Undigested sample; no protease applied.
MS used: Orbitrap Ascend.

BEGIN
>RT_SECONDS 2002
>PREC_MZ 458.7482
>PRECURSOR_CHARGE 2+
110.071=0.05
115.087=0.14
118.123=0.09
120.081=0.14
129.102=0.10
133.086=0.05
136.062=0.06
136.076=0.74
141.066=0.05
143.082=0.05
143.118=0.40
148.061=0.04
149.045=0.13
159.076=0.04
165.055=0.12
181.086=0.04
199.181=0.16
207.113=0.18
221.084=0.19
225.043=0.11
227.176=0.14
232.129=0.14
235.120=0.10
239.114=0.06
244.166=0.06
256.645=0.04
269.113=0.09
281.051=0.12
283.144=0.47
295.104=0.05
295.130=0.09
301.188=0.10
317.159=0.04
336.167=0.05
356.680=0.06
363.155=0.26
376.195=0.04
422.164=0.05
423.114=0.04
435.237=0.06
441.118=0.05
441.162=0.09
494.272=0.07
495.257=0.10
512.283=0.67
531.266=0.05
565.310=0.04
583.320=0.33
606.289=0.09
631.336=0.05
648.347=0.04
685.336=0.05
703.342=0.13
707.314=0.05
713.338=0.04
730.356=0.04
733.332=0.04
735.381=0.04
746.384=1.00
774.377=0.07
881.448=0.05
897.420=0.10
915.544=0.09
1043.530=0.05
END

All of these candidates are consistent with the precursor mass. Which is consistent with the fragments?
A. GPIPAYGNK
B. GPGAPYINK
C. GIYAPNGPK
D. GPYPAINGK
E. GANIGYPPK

C - GIYAPNGPK.

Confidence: firm
Fragment ions:
  129.10 y1-H2O+
  136.08 Y immonium
  143.12 a2+
  244.17 y2+
  256.65 y5++
  301.19 y3+
  495.26 y5-NH3+
  512.28 y5+
  583.32 y6+
  746.38 y7+
Probably mixed in: AAAPHTVSY, 2+, precursor 458.73. Ions: b2+ 143.08, y2+ 269.11, y5+ 606.29, b7+ 648.35, y6+ 703.34, b8+ 735.38, y7+ 774.38